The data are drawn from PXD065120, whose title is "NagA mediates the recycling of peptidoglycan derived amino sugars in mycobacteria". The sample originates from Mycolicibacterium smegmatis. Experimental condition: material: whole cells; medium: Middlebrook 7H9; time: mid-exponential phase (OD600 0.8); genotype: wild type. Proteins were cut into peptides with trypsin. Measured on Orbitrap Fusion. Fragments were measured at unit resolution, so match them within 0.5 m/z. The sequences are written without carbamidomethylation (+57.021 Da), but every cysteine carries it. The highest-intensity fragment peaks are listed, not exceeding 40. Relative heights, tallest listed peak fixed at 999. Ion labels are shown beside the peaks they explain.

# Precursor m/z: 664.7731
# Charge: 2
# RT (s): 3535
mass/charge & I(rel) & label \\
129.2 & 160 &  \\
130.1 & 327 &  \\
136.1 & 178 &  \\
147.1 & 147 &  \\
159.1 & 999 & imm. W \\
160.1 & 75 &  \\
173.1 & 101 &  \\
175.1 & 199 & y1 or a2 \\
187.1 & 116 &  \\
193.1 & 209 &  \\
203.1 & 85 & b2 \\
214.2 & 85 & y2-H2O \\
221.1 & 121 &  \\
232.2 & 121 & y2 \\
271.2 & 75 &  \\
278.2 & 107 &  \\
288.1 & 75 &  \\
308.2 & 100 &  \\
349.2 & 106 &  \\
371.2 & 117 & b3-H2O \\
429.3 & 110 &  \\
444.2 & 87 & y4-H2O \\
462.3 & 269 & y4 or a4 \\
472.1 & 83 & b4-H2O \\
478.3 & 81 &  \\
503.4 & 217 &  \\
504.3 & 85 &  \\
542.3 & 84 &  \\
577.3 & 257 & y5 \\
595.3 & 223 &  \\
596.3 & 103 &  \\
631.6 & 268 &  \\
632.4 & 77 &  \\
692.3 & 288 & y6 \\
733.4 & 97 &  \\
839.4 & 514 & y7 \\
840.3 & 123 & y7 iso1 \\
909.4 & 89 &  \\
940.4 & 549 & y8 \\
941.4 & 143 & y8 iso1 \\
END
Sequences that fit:
- DSWTFDDTEGR (prob. 0.99)
Formula: C56H77N15O23; Calculated mass: 1327.5317 Da; Mass error: -0.0 ppm; Share of listed intensity explained: 54%; Backbone bonds with an ion: 6 of 10; From protein: Glutamate dehydrogenase (MSMEI_5292, I7GFB9); Taxon: Mycolicibacterium smegmatis